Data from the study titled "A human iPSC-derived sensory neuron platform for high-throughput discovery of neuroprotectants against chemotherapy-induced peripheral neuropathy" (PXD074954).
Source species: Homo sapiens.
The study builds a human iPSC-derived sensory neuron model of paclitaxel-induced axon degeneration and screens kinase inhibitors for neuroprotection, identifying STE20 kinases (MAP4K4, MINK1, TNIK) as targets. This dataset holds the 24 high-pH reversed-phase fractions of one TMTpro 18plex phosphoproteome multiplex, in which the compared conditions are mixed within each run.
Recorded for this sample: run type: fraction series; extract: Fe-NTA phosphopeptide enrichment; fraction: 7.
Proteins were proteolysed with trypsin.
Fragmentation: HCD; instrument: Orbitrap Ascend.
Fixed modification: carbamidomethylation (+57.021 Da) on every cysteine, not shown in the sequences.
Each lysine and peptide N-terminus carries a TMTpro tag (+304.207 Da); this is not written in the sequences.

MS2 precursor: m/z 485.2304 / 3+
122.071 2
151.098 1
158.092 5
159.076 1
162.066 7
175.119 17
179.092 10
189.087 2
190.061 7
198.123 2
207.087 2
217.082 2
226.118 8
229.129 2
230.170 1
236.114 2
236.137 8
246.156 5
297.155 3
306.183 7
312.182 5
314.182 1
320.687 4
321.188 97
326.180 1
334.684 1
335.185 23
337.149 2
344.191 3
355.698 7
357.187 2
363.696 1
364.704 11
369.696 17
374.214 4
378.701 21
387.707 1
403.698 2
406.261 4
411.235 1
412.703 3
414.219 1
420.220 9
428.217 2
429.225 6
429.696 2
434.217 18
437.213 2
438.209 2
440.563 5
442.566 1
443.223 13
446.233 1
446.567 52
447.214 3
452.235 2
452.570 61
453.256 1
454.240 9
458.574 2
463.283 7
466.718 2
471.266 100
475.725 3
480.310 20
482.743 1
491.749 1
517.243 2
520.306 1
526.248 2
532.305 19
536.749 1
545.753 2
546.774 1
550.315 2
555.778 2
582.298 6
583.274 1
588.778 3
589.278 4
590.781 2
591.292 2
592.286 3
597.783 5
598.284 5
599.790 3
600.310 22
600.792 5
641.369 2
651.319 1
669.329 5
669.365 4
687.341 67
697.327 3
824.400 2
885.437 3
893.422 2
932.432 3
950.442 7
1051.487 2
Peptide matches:
1. TGS[Phospho]HSEPQAR, 98%
Mods: phosphorylation on S3; Elemental formula: C50[13C]7H94N17[15N]2O23P; Error: +0.7 ppm; Share of listed intensity explained: 55%; Protein's organism: Homo sapiens; Measured neutral mass: 1452.669 Da; Order not fixed by the main ion series: none
Identified fragments: 175.119 y1; 246.156 y2; 374.214 y3; 471.266 y4; 236.137 y4^2+; 600.310 y5; 687.341 y6; 824.400 y7; 412.703 y7^2+; 406.261 b1; 463.283 b2; 158.092 y1-NH3; 229.129 y2-NH3; 357.187 y3-NH3; 453.256 y4-H2O; 454.240 y4-NH3; 582.298 y5-H2O; 669.329 y6-H2O; 403.698 y7-H2O^2+; 893.422 y8-H3PO4; 447.214 y8-H3PO4^2+; 950.442 y9-H3PO4; 475.725 y9-H3PO4^2+; 532.305 b3-H3PO4; 669.365 b4-H3PO4; 335.185 b4-H3PO4^2+; 378.701 b5-H3PO4^2+; 885.437 b6-H3PO4; 443.223 b6-H3PO4^2+; 491.749 b7-H3PO4^2+; 555.778 b8-H3PO4^2+; 591.292 b9-H3PO4^2+; 452.570 p-H3PO4^3+; 189.087 internal SE-CO; 198.123 internal PQ-CO; 217.082 internal SE; 226.118 internal PQ; 297.155 internal PQA